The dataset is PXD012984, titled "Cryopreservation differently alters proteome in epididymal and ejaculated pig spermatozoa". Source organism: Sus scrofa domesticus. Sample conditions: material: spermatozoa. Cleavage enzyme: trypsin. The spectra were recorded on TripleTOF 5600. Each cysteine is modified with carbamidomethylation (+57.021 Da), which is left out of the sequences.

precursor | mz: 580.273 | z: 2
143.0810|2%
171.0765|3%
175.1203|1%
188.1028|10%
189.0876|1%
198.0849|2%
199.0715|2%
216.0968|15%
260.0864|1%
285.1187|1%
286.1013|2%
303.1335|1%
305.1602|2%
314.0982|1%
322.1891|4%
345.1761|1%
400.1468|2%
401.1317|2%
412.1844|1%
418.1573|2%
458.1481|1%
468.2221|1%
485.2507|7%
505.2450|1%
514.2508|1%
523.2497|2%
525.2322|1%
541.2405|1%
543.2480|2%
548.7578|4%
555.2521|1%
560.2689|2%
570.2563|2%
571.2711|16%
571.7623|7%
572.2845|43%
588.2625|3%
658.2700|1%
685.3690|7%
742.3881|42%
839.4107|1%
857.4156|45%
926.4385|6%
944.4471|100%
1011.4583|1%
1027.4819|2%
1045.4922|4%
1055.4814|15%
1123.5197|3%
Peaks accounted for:
175.1203  y1
322.1891  y2
485.2507  y3
572.2845  y4
685.3690  y5
742.3881  y6
857.4156  y7
944.4471  y8
1045.4922  y9
523.2497  y9++
216.0968  b2
303.1335  b3
418.1573  b4
588.2625  b6
305.1602  y2-NH3
468.2221  y3-NH3
555.2521  y4-NH3
839.4107  y7-H2O
926.4385  y8-H2O
1027.4819  y9-H2O
514.2508  y9-H2O++
198.0849  b2-H2O
199.0715  b2-NH3
285.1187  b3-H2O
286.1013  b3-NH3
400.1468  b4-H2O
401.1317  b4-NH3
458.1481  b5-NH3
570.2563  b6-H2O
658.2700  b7-NH3
188.1028  a2
560.2689  a6
571.2711  precursor-H2O++
571.7623  precursor-NH3++
171.0765  TS-H2O internal
189.0876  TS internal
260.0864  SDG internal
Interpretation: NTSDGISYFR [99%]
PTMs: none
Monoisotopic mass: 1158.5306 Da
Intensity explained: 91%